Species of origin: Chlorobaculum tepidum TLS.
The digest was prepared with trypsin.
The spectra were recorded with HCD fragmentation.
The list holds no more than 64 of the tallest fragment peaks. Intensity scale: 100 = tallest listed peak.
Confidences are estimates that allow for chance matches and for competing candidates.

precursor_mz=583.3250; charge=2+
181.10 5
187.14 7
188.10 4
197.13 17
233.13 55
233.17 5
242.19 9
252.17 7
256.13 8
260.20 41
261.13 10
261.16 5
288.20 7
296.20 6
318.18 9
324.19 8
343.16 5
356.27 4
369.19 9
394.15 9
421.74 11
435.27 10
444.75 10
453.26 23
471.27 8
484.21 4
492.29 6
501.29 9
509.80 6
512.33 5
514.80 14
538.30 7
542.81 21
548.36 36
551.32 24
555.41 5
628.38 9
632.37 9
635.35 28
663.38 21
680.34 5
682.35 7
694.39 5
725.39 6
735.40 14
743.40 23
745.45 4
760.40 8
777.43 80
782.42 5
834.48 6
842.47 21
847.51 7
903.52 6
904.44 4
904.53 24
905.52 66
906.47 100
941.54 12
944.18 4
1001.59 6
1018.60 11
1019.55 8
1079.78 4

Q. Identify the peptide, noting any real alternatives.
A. M[Oxidation]LKNDLFIR [high]

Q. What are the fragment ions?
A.
  197.13 b2-CH4SO
  233.13 a2
  261.13 b2
  288.20 y2
  343.16 int(NDL)
  435.27 y3
  444.75 y7-NH3++
  453.26 y7++
  501.29 y8-NH3++
  509.80 y8++
  548.36 y4
  551.32 parent-CH4SO++
  663.38 y5
  760.40 y6-NH3
  777.43 y6
  905.52 y7
  1001.59 y8-NH3
  1018.60 y8